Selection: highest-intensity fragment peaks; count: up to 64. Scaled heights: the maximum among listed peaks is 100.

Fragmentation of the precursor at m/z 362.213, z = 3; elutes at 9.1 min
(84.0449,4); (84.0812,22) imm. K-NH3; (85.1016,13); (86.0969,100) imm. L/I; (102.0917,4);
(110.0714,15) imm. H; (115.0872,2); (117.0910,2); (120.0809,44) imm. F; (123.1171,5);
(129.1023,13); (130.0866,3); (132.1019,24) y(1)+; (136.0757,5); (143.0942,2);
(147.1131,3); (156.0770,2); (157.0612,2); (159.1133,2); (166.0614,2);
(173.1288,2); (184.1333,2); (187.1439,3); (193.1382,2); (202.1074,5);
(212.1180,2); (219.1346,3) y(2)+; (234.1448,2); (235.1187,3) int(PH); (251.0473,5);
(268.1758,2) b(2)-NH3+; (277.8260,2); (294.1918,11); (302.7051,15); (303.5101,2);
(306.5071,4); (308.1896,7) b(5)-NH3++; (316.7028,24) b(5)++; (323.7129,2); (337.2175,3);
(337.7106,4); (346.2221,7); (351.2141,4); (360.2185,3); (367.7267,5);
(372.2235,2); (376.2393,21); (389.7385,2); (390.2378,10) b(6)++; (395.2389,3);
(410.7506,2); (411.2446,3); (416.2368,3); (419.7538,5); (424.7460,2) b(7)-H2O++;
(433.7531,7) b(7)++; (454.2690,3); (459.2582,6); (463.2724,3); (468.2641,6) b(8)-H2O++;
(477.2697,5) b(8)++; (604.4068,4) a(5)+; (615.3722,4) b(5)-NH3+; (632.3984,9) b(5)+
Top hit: KRIPHFSSL, probability 95%
Formula: C50H81N15O12
Monoisotopic mass: 1083.6189 Da
Matched intensity: 59%
Bond coverage: 4 of 8
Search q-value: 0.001
Protein match: Retinoic acid receptor RXR-beta (RXRB, P28702)
Organism: Homo sapiens
Observed mass: 1083.617 Da

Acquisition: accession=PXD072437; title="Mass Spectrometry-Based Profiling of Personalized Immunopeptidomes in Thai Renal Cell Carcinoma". Biological source: Homo sapiens. Recorded for this sample: material: kidney tumour tissue; clinical group: renal cell carcinoma; extract: HLA class I immunopeptides (W6/32 immunoprecipitation); fraction: 2. Prep note: protease digestion skipped. Acquired on Q Exactive HF.